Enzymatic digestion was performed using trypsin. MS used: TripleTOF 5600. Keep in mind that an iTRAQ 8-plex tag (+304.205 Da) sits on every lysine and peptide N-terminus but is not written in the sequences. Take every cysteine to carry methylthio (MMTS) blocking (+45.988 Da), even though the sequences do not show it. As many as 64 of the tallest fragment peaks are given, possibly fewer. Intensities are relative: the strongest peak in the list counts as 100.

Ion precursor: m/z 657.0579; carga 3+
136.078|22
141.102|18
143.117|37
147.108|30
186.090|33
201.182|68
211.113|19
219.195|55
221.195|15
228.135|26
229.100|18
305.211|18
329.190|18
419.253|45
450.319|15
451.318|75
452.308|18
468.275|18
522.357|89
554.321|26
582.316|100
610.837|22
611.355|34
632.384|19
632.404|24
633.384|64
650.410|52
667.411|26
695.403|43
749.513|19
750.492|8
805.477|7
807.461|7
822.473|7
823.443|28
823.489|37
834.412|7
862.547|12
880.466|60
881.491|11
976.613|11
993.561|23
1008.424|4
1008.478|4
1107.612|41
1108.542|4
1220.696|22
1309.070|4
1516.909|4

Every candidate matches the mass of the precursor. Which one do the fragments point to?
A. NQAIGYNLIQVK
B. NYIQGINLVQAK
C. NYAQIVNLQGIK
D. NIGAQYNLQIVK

Option B: NYIQGINLVQAK. Matched b and y fragment ions: 2 for A, 11 for B, 7 for C and 2 for D.

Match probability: 0.99
Assignments: b2 (582.316), y2 (522.357), y1 (451.318), y3-NH3 (633.384), b5 (880.466), y3 (650.410), b1 (419.253), b3 (695.403), b7 (1107.612), int. IN (228.135), a2 (554.321), a3 (667.411), y3-H2O (632.404), b6 (993.561), imm. Y (136.078), b8 (1220.696), whole tag (305.211), y6 (976.613)